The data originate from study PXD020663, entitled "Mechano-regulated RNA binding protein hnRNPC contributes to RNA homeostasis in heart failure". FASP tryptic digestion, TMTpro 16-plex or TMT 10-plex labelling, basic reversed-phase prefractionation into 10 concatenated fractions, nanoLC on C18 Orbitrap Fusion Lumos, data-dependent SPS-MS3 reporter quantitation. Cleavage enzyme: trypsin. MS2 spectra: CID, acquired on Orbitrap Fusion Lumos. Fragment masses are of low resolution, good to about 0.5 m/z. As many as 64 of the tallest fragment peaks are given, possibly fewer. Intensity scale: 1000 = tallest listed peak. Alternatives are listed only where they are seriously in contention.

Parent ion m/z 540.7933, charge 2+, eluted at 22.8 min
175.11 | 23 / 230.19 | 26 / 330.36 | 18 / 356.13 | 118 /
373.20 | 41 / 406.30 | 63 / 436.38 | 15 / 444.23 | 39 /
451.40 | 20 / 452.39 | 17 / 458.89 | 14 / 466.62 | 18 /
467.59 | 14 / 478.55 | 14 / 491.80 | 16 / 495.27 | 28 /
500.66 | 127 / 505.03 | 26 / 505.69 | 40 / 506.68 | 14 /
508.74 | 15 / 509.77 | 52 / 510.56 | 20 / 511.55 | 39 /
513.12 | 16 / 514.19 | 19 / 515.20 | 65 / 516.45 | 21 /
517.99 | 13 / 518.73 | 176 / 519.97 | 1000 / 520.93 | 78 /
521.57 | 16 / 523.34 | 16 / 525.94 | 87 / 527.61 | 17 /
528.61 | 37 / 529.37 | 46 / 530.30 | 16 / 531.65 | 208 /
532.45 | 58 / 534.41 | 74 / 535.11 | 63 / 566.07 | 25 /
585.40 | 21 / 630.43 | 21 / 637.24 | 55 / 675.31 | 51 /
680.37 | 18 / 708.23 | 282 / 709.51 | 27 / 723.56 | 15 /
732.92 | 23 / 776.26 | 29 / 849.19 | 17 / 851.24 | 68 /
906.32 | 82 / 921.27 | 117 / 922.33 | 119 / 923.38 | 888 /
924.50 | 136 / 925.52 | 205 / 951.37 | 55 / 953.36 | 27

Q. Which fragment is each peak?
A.
* 175.11 = y1+
* 373.20 = y3+
* 444.23 = y4+
* 515.20 = y5+
* 675.31 = y6+
* 406.30 = b1+
* 566.07 = b2+
* 637.24 = b3+
* 708.23 = b4+
* 906.32 = b6+
* 356.13 = y3-NH3+
* 531.65 = parent-H2O++

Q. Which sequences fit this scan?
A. (tmtpro)-TC(cam)AAPTR
Reliability: very strong

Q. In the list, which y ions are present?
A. y1, y3, y4, y5 and y6.

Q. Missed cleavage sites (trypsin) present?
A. No missed cleavages.